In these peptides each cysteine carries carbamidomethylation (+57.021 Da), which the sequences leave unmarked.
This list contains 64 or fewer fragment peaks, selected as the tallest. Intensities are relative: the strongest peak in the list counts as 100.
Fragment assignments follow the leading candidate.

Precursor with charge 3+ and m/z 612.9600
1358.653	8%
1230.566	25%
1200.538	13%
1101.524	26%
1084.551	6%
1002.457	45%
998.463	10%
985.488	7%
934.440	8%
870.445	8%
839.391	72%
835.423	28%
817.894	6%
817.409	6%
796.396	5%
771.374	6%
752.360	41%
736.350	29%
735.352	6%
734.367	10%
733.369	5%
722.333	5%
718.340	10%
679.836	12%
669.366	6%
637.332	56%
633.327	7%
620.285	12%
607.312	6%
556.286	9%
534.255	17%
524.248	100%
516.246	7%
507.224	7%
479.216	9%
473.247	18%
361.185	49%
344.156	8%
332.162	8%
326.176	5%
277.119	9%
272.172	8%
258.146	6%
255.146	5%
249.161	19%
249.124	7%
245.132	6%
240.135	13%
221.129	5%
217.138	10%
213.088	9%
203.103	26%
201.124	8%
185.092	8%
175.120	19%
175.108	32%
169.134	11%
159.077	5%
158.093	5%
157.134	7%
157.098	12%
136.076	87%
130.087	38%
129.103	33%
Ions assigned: 175.12 (y(1)), 361.19 (y(3)), 524.25 (y(4)), 637.33 (y(5)), 752.36 (y(6)), 839.39 (y(7)), 1002.46 (y(8)), 1101.52 (y(9)), 1230.57 (y(10)), 1358.65 (y(11)), 679.84 (y(11)^2), 817.89 (y(13)^2), 203.10 (b(2)), 479.22 (b(4)), 607.31 (b(5)), 736.35 (b(6)), 835.42 (b(7)), 1200.54 (b(10)), 158.09 (y(1)-17), 344.16 (y(3)-17), 507.22 (y(4)-17), 735.35 (y(12)-18^2), 185.09 (b(2)-18), 332.16 (b(3)-18), 718.34 (b(6)-18), 817.41 (b(7)-18), 534.26 (b(9)-18^2), 175.11 (a(2)), 221.13 (internal TF-28), 240.14 (internal EK-18), 249.12 (internal TF), 258.15 (internal EK), 277.12 (internal FE), 136.08 (immonium Y)
Top hit: TTFEKEVYSDLYGER
Reliability: secure
PTMs: none; Elemental formula: C82H121N19O29; Calculated mass: 1835.8578 Da; Matched intensity: 73%; From protein: Ketol-acid reductoisomerase, mitochondrial (FUG_LOCUS35183, A0A4E9E472); Location: 269-283; Protein's organism: Gibberella zeae; Residues the ladder does not order: F3-E4, G13-E14

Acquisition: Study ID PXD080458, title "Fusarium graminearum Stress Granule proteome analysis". The analysed material came from Fusarium graminearum. Experimental condition: extract: stress granule-enriched fraction. Proteolysis was carried out with trypsin. Measurements were performed with Q Exactive as the instrument.